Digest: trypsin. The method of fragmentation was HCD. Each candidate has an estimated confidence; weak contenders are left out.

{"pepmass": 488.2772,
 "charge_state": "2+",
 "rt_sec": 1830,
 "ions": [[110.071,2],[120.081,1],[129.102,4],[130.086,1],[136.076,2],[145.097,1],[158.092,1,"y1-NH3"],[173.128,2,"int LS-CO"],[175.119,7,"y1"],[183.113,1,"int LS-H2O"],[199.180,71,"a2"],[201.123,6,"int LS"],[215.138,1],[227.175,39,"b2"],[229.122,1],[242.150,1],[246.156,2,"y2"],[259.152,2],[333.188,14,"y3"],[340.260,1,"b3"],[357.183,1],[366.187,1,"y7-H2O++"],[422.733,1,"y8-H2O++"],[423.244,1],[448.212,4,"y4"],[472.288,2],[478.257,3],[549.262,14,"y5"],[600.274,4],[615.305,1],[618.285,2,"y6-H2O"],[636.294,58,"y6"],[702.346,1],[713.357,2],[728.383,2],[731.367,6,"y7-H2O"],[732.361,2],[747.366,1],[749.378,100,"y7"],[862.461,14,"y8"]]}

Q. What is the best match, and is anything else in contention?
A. LLLSTDSAR - 99%

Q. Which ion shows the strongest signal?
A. You are looking at y7 at m/z 749.378, which corresponds to the last 7 residues (LSTDSAR), charge 1+.

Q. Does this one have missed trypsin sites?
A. None present.